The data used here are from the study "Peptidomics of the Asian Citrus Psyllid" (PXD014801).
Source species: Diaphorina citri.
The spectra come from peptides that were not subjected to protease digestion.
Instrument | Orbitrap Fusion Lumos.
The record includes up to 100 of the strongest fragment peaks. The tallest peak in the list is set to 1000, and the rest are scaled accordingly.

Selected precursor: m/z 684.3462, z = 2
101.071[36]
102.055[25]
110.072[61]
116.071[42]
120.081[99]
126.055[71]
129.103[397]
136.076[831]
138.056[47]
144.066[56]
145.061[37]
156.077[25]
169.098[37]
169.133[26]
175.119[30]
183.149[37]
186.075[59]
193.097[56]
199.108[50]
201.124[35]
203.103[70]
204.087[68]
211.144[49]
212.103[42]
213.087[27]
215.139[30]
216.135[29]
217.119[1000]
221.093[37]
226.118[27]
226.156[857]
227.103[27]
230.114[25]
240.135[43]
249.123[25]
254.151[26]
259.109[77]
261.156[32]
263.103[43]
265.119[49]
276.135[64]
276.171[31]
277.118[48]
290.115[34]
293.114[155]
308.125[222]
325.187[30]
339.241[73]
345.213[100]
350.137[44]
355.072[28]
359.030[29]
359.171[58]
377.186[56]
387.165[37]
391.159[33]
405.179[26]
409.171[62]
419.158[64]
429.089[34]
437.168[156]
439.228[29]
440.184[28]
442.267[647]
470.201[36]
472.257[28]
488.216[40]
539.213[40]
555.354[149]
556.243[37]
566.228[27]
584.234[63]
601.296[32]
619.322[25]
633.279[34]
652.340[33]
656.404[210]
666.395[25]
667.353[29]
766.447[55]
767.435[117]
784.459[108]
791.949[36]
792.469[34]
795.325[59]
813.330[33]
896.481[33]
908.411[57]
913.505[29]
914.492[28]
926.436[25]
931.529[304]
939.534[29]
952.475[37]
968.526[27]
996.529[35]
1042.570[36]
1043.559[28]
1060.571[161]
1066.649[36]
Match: SGYEFQTLPKPT [secure]
Mods: none | Error: +0.7 ppm | Matched intensity: 74% | Bonds covered: 9 of 11 | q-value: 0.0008 | Protein match: Pollen-specific leucine-rich repeat extensin-like protein 2 (LOC103505110, A0A3Q0IJE5) | Residues: 28-39 | Species: Diaphorina citri | Precursor neutral mass: 1366.678 Da | Residues whose order the peaks leave open: S1-G2, P11-T12
Marked peaks: 101.071 = immonium Q, 102.055 = y1-H2O, 120.081 = immonium F, 136.076 = immonium Y, 145.061 = b2, 183.149 = LP-CO internal, 193.097 = GY-CO internal, 199.108 = y2-H2O, 211.144 = LP internal, 212.103 = QT-H2O internal, 215.139 = TL internal, 217.119 = y2, 221.093 = GY internal, 226.156 = PK internal, 230.114 = QT internal, 249.123 = EF-CO internal, 259.109 = EF-H2O internal, 265.119 = YE-CO internal, 276.135 = FQ internal, 277.118 = EF internal, 290.115 = b3-H2O, 293.114 = YE internal, 308.125 = b3, 339.241 = LPK internal, 345.213 = y3, 350.137 = GYE internal, 359.171 = FQT-H2O internal, 377.186 = FQT internal, 387.165 = EFQ-H2O internal, 405.179 = EFQ internal, 409.171 = a4, 419.158 = b4-H2O, 437.168 = b4, 440.184 = YEF internal, 442.267 = y4, 555.354 = y5, 556.243 = a5, 566.228 = b5-H2O, 584.234 = b5, 656.404 = y6, 766.447 = y7-H2O, 767.435 = y7-NH3, 784.459 = y7, 908.411 = b8-H2O, 914.492 = y8-NH3, 926.436 = b8, 931.529 = y8, 1060.571 = y9